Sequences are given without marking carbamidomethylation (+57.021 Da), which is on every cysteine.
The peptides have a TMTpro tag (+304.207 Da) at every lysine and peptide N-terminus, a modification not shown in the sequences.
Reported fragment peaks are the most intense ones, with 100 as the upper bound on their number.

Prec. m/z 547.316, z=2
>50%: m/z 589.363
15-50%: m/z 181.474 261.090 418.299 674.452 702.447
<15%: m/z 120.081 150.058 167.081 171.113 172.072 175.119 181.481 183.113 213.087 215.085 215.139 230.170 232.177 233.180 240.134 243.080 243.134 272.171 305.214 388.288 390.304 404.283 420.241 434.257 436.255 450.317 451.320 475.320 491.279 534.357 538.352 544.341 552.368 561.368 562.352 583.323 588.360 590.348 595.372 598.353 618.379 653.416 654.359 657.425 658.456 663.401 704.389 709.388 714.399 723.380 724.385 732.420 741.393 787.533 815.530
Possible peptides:
1. LGNLLEM: 98%
Modified residues: only the fixed ones
Theoretical neutral mass: 1092.6174 Da
Intensity explained: 66%
Bonds covered: 6 of 6
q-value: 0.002
Source protein: Deoxyguanosine kinase, mitochondrial (Dguok, Q9QX60)
Position in protein: 92-98
Species: Mus musculus
Residues whose order the peaks leave open: none
Fragment annotation: 150.058 y1 +M, 418.299 b1 +L, 475.320 b2 +G, 589.363 b3 +N, 702.447 b4 +L, 815.530 b5 +L, 261.090 y2-H2O, 390.304 a1, 561.368 a3, 674.452 a4, 787.533 a5, 172.072 internal GN, 215.139 internal LE-CO, 243.134 internal LE, 305.214 cleaved tag

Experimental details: Species listed for the study: Homo sapiens and Mus musculus. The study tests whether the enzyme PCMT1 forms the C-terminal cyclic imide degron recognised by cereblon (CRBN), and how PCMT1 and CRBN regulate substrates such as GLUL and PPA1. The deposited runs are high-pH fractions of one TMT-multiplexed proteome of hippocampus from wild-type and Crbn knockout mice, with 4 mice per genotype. Digestion protease: trypsin. Setup: Orbitrap Eclipse, HCD.